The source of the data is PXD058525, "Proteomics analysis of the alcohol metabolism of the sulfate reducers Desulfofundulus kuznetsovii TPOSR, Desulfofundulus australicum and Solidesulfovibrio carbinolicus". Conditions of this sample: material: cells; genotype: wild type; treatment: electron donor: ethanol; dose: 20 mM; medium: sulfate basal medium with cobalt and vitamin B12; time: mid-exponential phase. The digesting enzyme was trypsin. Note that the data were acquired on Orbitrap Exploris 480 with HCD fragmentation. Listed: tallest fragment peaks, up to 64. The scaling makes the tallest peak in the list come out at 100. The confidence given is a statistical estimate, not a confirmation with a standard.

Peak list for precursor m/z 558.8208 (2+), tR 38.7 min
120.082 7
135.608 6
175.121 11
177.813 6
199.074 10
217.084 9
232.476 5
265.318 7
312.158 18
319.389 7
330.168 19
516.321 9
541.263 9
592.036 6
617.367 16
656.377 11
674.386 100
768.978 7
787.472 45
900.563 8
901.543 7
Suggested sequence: ESLLGTLLDR (very strong, 99%)
Mods: none
Chemical formula: C48H85N13O17
Share of listed intensity explained: 79%
Bond coverage: 6 of 9
From protein: Uncharacterized protein (C3Y92_15925, A0A4P6HN19)
Peak annotations: y6 (674.386); y7 (787.472); b3 (330.168); b3-18 (312.158); y5 (617.367); y1 (175.121); y6-18 (656.377); b2-18 (199.074); y4 (516.321); b2 (217.084); y8 (900.563)